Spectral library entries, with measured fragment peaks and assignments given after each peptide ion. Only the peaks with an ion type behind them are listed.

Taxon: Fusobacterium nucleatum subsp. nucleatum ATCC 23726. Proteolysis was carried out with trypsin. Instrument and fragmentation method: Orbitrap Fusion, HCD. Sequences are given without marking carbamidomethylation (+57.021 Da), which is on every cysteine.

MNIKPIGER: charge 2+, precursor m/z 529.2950
104.053 [144] [immonium M], 158.093 [64] [y1-NH3], 175.119 [290] [y1], 183.149 [43] [int(PI-CO)], 200.140 [70] [int(NI-CO)], 211.144 [23] [int(PI)]
218.096 [33] [a2], 228.135 [23] [int(NI)], 229.064 [76] [b2-NH3], 242.187 [58] [int(IK)], 246.091 [529] [b2], 268.166 [16] [int(PIG)]
286.164 [28] [y5++], 300.156 [64] [int(IGE)], 344.157 [33] [y3-NH3], 350.212 [43] [y6++], 359.176 [32] [b3], 361.184 [43] [y3]
397.209 [27] [int(PIGE)], 463.776 [36] [y8++], 474.268 [38] [y4], 553.310 [40] [y5-H2O], 554.295 [70] [y5-NH3], 571.321 [1000] [y5]
681.405 [16] [y6-H2O], 682.392 [24] [y6-NH3], 699.416 [288] [y6], 812.500 [131] [y7], 909.517 [16] [y8-NH3], 926.543 [53] [y8]
Match confidence: 99%

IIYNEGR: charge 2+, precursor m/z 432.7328
102.055 [333] [immonium E], 112.087 [127] [immonium R-NH3], 136.076 [550] [immonium Y], 158.093 [187] [y1-NH3], 175.119 [364] [y1], 199.181 [751] [a2]
227.176 [91] [b2], 232.141 [293] [y2], 407.157 [138] [int(YNE)], 458.200 [122] [y4-NH3], 475.227 [218] [y4], 638.290 [1000] [y5]
751.374 [191] [y6]
Match confidence: 98%

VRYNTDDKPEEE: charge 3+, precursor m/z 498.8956
130.050 [555] [y1-H2O], 136.076 [1000] [immonium Y], 148.060 [845] [y1], 239.151 [690] [b2-NH3], 256.177 [344] [b2], 259.093 [410] [y2-H2O]
356.146 [464] [int(PEE)], 419.241 [135] [b3], 485.188 [316] [y4-H2O], 503.199 [566] [y4], 505.289 [163] [a4], 533.284 [777] [b4]
616.319 [110] [b5-H2O], 746.321 [198] [y6], 749.358 [324] [b6], 846.375 [228] [b7-H2O], 847.364 [220] [b7-NH3], 864.385 [841] [b7]
992.479 [137] [b8]
Match confidence: 99%

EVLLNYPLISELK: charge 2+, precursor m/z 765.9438
129.103 [174] [y1-H2O], 130.087 [62] [y1-NH3], 136.076 [64] [immonium Y], 147.113 [128] [y1], 183.150 [164] [int(PL-CO)], 185.165 [90] [int(VL-CO)]
199.181 [225] [int(LL-CO)], 201.124 [900] [a2], 211.108 [189] [b2-H2O], 211.145 [291] [int(PL)], 213.160 [62] [int(VL)], 217.082 [61] [int(SE)]
227.176 [165] [int(LL)], 228.135 [166] [int(LN)], 229.119 [939] [b2], 242.187 [69] [y2-H2O], 243.135 [62] [int(EL)], 250.119 [102] [int(NY-CO)]
260.198 [160] [y2], 278.115 [89] [int(NY)], 312.157 [173] [int(ISE-H2O)], 324.193 [187] [b3-H2O], 324.229 [186] [int(PLI)], 330.167 [96] [int(ISE)]
341.220 [167] [int(LLN)], 342.203 [325] [b3], 374.209 [67] [int(YPL)], 375.168 [71] [int(NYP)], 391.199 [67] [int(LNY)], 411.262 [68] [int(PLIS)]
476.274 [448] [y4], 488.252 [63] [int(LNYP)], 540.305 [203] [int(PLISE)], 589.359 [230] [y5], 653.389 [111] [int(PLISEL)], 702.443 [69] [y6]
799.496 [1000] [y7], 962.559 [321] [y8], 1059.576 [72] [y9-NH3], 1076.602 [345] [y9], 1189.687 [163] [y10]
Match confidence: 99%